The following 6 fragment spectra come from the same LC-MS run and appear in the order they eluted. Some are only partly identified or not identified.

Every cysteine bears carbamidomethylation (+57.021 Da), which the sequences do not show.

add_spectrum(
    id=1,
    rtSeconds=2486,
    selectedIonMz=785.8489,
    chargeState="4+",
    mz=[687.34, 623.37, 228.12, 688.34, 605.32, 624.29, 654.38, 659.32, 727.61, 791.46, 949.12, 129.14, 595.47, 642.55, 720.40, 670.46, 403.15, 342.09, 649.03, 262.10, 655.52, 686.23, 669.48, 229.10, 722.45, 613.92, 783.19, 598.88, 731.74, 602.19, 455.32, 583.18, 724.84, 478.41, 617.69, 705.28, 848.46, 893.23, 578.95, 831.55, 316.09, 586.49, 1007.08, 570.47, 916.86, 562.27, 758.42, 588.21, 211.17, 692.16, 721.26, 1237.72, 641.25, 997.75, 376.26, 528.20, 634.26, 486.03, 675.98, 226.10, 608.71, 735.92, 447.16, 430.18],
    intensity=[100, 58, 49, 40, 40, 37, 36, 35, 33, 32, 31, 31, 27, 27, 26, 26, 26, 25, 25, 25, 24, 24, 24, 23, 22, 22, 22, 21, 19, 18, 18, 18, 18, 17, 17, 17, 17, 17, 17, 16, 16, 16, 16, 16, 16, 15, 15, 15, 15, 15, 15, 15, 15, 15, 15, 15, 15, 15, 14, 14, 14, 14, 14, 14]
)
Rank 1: LNNPNSNNSSSNNSNQDTSSSKQDGTANDK at M+1
Reliability: 98%
Chemical formula: C118H191N43O58; Calculated monoisotopic mass: 3138.3318 Da; Source protein: Nuclear polyadenylated RNA-binding protein 4 (HRP1, Q99383)
Peaks accounted for: 129.14 (y1-H2O); 228.12 (b2); 262.10 (y2); 342.09 (b3); 376.26 (y3); 430.18 (y4-NH3); 447.16 (y4); 528.20 (y15+++); 588.21 (y6-NH3); 605.32 (y6); 623.37 (b6-NH3); 720.40 (y7); 721.26 (y7 13C); 727.61 (y14++); 791.46 (y15++); 848.46 (y8 or y16++); 949.12 (y18++)

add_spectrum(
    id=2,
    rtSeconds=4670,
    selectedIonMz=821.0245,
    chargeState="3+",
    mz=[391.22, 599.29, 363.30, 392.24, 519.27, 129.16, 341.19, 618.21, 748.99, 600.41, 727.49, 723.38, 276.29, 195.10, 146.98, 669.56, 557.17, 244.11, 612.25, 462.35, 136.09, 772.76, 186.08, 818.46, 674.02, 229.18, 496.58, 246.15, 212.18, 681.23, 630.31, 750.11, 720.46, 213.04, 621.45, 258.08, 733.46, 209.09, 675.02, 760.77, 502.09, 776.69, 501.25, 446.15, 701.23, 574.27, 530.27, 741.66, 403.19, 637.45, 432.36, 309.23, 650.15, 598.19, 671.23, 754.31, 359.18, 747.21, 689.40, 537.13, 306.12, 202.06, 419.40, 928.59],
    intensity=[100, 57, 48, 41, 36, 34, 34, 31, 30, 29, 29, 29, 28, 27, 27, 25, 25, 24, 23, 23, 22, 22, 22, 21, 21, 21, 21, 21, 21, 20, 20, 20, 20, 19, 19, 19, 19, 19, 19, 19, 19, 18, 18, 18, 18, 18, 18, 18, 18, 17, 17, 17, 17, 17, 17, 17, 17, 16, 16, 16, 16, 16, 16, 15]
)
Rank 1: HAPPPVPNETDNDS(+79.97)QYVQDEK at M+1
Reliability: 55%
Competing matches: HAPPPVPNET(+79.97)DNDSQYVQDEK at M+1, probability 35%; HAPPPVPNETDNDSQY(+79.97)VQDEK at M+1, probability 10%
Same sequence; the site is what is uncertain.
Source protein: Oxysterol-binding protein homolog 2 (OSH2, Q12451)
Peaks accounted for for the first candidate: 129.16 (y1-H2O); 136.09 (imm. Y); 146.98 (y1); 202.06 (b4++); 209.09 (b2); 276.29 (y2); 306.12 (b3); 391.22 (y3); 403.19 (b4); 501.25 (y4-H2O); 519.27 (y4); 599.29 (b6); 600.41 (b6 13C); 618.21 (y5); 727.49 (b14-H3PO4++)

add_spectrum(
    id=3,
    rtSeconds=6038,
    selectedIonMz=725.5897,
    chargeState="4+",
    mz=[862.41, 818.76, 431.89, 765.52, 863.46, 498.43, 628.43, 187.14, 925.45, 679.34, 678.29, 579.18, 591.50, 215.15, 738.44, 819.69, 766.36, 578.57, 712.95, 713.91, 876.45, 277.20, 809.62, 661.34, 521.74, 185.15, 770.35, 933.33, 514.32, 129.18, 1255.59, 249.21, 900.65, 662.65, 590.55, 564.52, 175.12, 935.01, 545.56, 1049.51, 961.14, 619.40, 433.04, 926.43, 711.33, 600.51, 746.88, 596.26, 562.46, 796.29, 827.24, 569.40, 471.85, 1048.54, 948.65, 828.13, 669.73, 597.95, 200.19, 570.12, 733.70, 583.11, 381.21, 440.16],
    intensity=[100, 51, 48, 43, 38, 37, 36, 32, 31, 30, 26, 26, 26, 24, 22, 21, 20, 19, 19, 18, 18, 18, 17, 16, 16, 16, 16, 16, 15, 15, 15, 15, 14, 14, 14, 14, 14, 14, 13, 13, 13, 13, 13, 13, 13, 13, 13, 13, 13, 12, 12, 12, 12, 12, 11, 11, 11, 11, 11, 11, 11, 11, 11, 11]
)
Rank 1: TLGHDHGDHGEVT(+79.97)SIDVDAPSSGFVIR at M+1
Reliability: 65%
Competing matches: TLGHDHGDHGEVTS(+79.97)IDVDAPSSGFVIR at M+1, probability 35%
Same sequence; the site is what is uncertain.
Source protein: Zinc-regulated transporter 2 (ZRT2, Q12436)
Peaks accounted for for the first candidate: 175.12 (y1); 187.14 (a2); 215.15 (b2); 381.21 (a4); 431.89 (y8++); 514.32 (b10++); 591.50 (y5); 628.43 (b12++); 661.34 (b6); 669.73 (b13-H3PO4++); 678.29 (y6); 679.34 (b20-H3PO4+++ or y13-H2O++); 746.88 (y21+++); 765.52 (y7); 766.36 (y7 13C); 770.35 (b22+++ or b15-H3PO4++); 818.76 (b15++); 862.41 (y8); 863.46 (y8 13C); 933.33 (y26+++ or y9); 1048.54 (y10); 1255.59 (b12)

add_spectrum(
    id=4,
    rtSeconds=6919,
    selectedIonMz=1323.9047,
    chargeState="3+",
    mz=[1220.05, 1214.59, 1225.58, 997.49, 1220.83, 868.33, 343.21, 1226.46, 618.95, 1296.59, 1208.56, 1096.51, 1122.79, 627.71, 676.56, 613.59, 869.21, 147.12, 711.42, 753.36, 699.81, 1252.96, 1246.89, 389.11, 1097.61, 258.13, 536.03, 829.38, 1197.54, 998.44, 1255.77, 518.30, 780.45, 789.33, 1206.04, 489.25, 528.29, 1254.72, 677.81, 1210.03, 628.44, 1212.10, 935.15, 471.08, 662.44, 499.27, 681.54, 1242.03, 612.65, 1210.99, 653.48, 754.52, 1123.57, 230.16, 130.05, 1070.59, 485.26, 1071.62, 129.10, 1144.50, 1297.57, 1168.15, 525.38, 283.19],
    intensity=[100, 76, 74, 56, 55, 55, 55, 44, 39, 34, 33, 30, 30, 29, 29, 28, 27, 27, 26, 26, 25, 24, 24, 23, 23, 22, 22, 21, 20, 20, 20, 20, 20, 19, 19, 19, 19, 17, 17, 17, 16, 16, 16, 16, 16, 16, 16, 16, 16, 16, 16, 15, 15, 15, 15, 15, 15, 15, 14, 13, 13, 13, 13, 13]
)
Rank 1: RADQGPQDEVEAT(+79.97)QMNDLTSAIS(+79.97)PSS(+79.97)RQAQELEK
Reliability: 15%
Competing matches: RADQGPQDEVEATQMNDLTS(+79.97)AIS(+79.97)PSS(+79.97)RQAQELEK, probability 15%; RADQGPQDEVEAT(+79.97)QMNDLTSAIS(+79.97)PS(+79.97)SRQAQELEK, probability 15%; RADQGPQDEVEATQMNDLTS(+79.97)AIS(+79.97)PS(+79.97)SRQAQELEK, probability 15%; something unlisted, probability 40%
Same sequence; the site is what is uncertain.
Peaks accounted for for the first candidate: 129.10 (a1 or y1-H2O); 130.05 (y1-NH3); 147.12 (y1); 258.13 (y2-H2O); 343.21 (b3); 389.11 (y3); 499.27 (b9++); 518.30 (y4); 528.29 (b5); 711.42 (y12-H3PO4++); 753.36 (b7); 789.33 (y20+++); 868.33 (b8); 869.21 (b8 13C); 997.49 (b9); 998.44 (b9 13C); 1070.59 (y9-H3PO4); 1096.51 (b10); 1097.61 (b10 13C); 1197.54 (a11); 1208.56 (b11-NH3); 1210.03 (y31+++); 1225.58 (b11); 1226.46 (b11 13C); 1254.72 (y11-H3PO4); 1296.59 (b12); 1297.57 (b12 13C)

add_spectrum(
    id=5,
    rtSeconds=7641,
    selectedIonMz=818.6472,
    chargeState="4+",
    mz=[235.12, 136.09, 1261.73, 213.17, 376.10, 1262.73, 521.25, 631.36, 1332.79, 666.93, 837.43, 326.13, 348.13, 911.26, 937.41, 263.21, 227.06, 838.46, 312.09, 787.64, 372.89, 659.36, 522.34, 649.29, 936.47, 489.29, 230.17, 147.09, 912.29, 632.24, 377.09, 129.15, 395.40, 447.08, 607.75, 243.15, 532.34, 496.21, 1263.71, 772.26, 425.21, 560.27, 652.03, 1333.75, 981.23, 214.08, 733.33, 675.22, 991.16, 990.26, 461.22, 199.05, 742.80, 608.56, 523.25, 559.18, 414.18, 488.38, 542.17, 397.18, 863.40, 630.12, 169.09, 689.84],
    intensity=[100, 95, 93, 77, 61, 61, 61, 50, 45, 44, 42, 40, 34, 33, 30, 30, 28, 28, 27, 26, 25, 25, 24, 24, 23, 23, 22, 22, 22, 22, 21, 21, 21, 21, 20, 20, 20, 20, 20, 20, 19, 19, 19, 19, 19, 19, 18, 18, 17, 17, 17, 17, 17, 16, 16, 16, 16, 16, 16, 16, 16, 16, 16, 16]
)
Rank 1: YVPDVTYTLCGT(+79.97)PDYIAPEVVSTKPYNK at M+1
Reliability: 50%
Competing matches: YVPDVTYT(+79.97)LCGTPDYIAPEVVSTKPYNK at M+1, probability 25%; YVPDVT(+79.97)YTLCGTPDYIAPEVVSTKPYNK at M+1, probability 10%; YVPDVTY(+79.97)TLCGTPDYIAPEVVSTKPYNK at M+1, probability 5%
Same sequence; the site is what is uncertain.
Peaks accounted for for the first candidate: 129.15 (y1-H2O); 136.09 (imm. Y); 147.09 (y1); 235.12 (a2); 243.15 (y2-H2O); 263.21 (b2); 521.25 (y4); 522.34 (y4 13C); 607.75 (y16+++); 631.36 (y5-H2O or y11++); 649.29 (y5); 666.93 (y12++); 675.22 (b6); 837.43 (y7); 911.26 (y16++); 936.47 (y8); 981.23 (y18-H3PO4++); 1261.73 (y11); 1262.73 (y11 13C); 1332.79 (y12); 1333.75 (y12 13C)

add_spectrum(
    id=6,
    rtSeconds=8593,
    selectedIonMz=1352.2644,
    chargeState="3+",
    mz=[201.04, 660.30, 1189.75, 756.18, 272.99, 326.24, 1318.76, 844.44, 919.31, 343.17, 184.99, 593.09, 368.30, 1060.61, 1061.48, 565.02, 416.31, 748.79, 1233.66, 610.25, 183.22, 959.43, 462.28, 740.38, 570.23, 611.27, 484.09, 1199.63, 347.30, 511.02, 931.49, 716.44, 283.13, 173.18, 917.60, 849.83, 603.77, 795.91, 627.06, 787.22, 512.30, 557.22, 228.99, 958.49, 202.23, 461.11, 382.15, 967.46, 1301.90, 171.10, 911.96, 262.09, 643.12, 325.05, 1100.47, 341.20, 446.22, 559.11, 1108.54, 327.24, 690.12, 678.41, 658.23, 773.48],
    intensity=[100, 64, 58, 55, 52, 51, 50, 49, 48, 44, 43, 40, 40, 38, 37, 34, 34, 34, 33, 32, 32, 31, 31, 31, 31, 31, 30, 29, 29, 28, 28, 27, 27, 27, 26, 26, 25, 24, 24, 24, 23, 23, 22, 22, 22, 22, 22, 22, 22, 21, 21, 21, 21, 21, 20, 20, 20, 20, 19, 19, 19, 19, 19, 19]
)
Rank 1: DISNYDPLN(+0.98)GEVDGVTS(+79.97)DDEDEYIEETDALGNTIKK
Reliability: 65%
Competing matches: DISNYDPLNGEVDGVTS(+79.97)DDEDEYIEETDALGNTIKK at M+1, probability 10%; DISNYDPLNGEVDGVT(+79.97)SDDEDEYIEETDALGNTIKK at M+1, probability 5%; something unlisted, probability 20%
Source protein: Ubiquitin carboxyl-terminal hydrolase 1 (UBP1, P25037)
Peaks accounted for for the first candidate: 201.04 (a2); 228.99 (b2); 593.09 (b5); 660.30 (y6); 690.12 (b6-H2O); 716.44 (y13++); 773.48 (y7); 787.22 (b7-H2O); 844.44 (y8); 959.43 (y9); 1060.61 (y10); 1189.75 (y11); 1233.66 (y21++); 1318.76 (y12)

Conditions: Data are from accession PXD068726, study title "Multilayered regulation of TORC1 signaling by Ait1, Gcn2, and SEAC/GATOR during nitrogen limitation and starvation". Sampled organism(s): Saccharomyces cerevisiae. The study examines how the TORC1 regulators Ait1, Gcn2 and SEAC/GATOR tune TORC1 signalling in budding yeast as cells shift from glutamine to proline medium and then to complete nitrogen starvation. Phosphoproteomics, with total protein measured from the enrichment flow-through, is compared across mutant strains and nitrogen conditions. Proteolysis: trypsin. Mass spectrometer: Orbitrap Fusion Lumos. Fragments were measured at unit resolution, so match them within 0.5 m/z.